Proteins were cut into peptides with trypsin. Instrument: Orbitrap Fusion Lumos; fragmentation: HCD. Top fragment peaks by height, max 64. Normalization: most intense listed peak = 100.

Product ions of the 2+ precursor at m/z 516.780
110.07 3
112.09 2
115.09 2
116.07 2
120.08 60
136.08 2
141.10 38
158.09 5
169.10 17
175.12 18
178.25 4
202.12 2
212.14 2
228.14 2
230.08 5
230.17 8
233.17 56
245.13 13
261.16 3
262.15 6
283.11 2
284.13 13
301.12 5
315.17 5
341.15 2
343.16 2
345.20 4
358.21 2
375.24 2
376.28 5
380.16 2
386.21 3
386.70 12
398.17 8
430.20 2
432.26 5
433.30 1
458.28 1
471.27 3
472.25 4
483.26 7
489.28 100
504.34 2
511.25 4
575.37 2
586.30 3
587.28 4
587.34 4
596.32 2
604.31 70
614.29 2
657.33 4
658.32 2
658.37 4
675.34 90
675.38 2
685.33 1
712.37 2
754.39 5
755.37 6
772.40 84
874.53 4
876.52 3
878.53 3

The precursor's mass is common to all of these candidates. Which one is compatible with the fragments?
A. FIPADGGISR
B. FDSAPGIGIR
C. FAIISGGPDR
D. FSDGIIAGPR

A, FIPADGGISR.

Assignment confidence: very high, 99%
Fragment matches: 175.12: y1, 262.15: y2, 375.24: y3, 432.26: y4, 489.28: y5, 604.31: y6, 675.34: y7, 772.40: y8, 386.70: y8++, 261.16: b2, 358.21: b3, 658.32: b7, 158.09: y1-NH3, 245.13: y2-NH3, 471.27: y5-H2O, 472.25: y5-NH3, 586.30: y6-H2O, 587.28: y6-NH3, 657.33: y7-H2O, 754.39: y8-H2O, 755.37: y8-NH3, 233.17: a2, 141.10: internal-PA-CO, 169.10: internal-PA, 228.14: internal-GGI, 230.08: internal-DGG, 284.13: internal-PAD, 301.12: internal-ADGG, 315.17: internal-GGIS, 341.15: internal-PADG, 343.16: internal-DGGI, 398.17: internal-PADGG, 511.25: internal-PADGGI, 112.09: imm(R-NH3), 120.08: imm(F)